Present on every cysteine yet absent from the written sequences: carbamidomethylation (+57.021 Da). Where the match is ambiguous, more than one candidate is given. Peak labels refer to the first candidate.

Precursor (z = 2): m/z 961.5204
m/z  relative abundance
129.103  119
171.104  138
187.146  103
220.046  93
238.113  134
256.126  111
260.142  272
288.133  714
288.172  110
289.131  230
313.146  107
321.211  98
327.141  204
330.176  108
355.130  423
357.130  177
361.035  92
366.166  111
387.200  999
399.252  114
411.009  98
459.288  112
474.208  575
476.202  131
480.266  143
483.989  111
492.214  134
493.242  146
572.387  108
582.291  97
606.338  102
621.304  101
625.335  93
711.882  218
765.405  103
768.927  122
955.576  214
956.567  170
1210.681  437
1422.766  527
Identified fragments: 459.288 -> y4, 572.387 -> y5, 955.576 -> y9, 1210.681 -> y12, 1422.766 -> y14, 711.882 -> y14^2+, 288.133 -> b2, 387.200 -> b3, 129.103 -> y1-H2O, 260.142 -> a2, 625.335 -> internal PQSALQ
Matches:
* TWVIPDPSAPQSALQALK (strong, 90%)
Modifications: none; Error: -2.4 ppm; Bond coverage: 7 of 17; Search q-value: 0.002; Protein's organism: Chlamydomonas reinhardtii; Observed mass: 1921.026 Da; Residues the ladder does not order: T1-W2, P5-D6, P7-A9, P10-A13, Q15-K18

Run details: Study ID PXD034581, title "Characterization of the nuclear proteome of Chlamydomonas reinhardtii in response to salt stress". Taxon: Chlamydomonas reinhardtii. Sample conditions: strain: CC-503 cw92 mt+; material: cells; extract: nuclear proteins; medium: TAP medium; time: 24 h. Digestion: trypsin. Spectra were acquired on maXis.